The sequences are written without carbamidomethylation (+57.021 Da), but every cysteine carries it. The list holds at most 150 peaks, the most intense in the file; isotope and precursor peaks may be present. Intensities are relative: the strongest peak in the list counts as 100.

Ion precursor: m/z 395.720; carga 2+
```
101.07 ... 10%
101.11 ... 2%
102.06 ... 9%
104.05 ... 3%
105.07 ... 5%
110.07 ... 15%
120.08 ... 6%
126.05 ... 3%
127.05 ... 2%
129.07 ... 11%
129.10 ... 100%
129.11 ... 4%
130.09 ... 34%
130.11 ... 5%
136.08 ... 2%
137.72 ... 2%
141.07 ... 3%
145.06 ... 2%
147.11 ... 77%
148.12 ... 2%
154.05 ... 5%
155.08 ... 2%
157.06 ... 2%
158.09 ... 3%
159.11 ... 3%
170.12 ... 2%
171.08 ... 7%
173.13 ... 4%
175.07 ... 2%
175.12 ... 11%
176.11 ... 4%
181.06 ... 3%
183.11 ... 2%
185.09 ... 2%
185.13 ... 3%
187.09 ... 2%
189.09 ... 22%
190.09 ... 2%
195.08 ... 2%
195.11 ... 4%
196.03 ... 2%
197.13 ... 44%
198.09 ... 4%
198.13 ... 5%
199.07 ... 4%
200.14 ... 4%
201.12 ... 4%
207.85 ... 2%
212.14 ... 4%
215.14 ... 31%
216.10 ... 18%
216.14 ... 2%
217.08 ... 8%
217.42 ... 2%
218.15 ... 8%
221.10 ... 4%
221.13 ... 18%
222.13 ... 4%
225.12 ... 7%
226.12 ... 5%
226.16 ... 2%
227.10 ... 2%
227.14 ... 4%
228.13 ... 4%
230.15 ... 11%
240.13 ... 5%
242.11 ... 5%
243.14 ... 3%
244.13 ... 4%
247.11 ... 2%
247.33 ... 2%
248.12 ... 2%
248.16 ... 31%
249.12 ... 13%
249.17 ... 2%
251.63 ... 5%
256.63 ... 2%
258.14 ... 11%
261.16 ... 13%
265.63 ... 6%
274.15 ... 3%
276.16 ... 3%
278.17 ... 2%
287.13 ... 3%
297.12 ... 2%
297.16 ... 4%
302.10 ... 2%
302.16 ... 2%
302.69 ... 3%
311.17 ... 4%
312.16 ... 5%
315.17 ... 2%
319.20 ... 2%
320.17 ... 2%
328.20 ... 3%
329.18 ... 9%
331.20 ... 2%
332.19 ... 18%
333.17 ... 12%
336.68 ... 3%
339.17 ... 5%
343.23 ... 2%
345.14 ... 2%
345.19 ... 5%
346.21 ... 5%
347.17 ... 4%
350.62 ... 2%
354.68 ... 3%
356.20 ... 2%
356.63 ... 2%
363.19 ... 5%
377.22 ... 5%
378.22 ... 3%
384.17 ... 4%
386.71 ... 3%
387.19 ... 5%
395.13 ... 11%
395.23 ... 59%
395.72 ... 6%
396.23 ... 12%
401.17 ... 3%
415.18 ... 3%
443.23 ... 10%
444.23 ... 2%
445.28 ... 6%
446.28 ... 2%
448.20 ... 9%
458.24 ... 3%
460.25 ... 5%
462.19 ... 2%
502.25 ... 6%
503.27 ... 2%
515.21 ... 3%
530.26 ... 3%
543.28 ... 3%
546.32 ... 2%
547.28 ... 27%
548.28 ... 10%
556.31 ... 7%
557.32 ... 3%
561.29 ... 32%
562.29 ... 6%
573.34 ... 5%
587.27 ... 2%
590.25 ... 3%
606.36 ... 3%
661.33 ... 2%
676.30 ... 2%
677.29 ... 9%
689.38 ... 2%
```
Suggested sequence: TKLDGEK
Posterior probability: 99%
Other contenders: n/a
PTMs: none
Chemical formula: C33H59N9O13
Monoisotopic mass: 789.4232 Da
Cleavages seen: 6 of 6
Precursor neutral mass: 789.425 Da
Annotation: 147.11 y1, 276.16 y2, 333.17 y3, 448.20 y4, 561.29 y5, 689.38 y6, 345.19 y6++, 230.15 b2, 343.23 b3, 258.14 b5++, 129.10 y1-H2O, 130.09 y1-NH3, 315.17 y3-H2O, 543.28 y5-H2O, 336.68 y6-NH3++, 212.14 b2-H2O, 386.71 p-H2O++, 395.72 p++, 302.10 int. DGE, 415.18 int. LDGE, 101.11 immonium K, 102.06 immonium E, 130.11 y1-H2O isotope, 148.12 y1 isotope, 562.29 y5 isotope

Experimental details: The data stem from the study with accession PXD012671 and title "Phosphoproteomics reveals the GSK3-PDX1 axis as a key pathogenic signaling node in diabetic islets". The study's record names Homo sapiens and Mus musculus. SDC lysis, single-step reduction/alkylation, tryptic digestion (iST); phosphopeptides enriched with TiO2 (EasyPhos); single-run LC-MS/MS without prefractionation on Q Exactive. The sample: material: pancreatic islets. The protein sample was treated with trypsin for digestion. Fragmentation: HCD; instrument: Q Exactive.